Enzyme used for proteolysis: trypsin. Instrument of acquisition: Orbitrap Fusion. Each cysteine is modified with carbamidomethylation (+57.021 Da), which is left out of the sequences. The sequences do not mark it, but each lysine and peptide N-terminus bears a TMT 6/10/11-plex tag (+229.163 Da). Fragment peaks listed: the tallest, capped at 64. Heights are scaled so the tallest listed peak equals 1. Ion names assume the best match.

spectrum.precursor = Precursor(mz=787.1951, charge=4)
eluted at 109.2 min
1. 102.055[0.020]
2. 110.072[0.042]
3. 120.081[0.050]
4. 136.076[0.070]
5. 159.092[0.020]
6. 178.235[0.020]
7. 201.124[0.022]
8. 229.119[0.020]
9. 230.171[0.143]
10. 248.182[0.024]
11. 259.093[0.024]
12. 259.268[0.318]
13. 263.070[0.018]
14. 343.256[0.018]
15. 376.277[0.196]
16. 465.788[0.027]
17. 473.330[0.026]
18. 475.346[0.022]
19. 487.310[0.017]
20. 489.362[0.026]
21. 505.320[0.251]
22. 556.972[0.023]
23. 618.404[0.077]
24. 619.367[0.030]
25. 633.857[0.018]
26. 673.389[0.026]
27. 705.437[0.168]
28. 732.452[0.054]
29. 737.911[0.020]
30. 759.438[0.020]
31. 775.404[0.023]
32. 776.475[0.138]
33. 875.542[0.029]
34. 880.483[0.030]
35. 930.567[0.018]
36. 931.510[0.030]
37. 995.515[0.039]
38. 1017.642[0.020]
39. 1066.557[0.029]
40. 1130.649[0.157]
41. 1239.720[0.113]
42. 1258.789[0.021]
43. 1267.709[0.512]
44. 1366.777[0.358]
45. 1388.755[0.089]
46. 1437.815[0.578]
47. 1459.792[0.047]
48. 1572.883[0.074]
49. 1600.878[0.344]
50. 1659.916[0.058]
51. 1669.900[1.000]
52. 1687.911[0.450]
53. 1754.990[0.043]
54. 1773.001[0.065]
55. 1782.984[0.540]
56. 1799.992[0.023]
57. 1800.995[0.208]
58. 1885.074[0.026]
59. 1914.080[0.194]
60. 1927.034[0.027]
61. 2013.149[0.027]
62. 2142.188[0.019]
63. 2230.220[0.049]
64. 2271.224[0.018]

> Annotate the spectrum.
376.277 -> y1 | 505.320 -> y2 | 618.404 -> y3 | 705.437 -> y4 | 776.475 -> y5 | 875.542 -> y6 | 673.389 -> y10^2 | 930.567 -> b4 | 465.788 -> b4^2 | 1130.649 -> b6 | 1267.709 -> b7 | 1366.777 -> b8 | 1437.815 -> b9 | 1600.878 -> b10 | 1687.911 -> b11 | 1800.995 -> b12 | 1914.080 -> b13 | 2013.149 -> b14 | 2142.188 -> b15 | 2271.224 -> b16 | 487.310 -> y2-H2O | 1669.900 -> b11-H2O | 1782.984 -> b12-H2O | 1239.720 -> a7 | 1572.883 -> a10 | 1659.916 -> a11 | 1773.001 -> a12 | 201.124 -> int SL | 229.119 -> int LD | 259.093 -> int EE | 102.055 -> immonium E | 110.072 -> immonium H | 136.076 -> immonium Y | 230.171 -> cleaved tag

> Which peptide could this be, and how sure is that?
DKLDAEHVAYSLLVEEVASIEK
Reliability: very strong
Also possible: n/a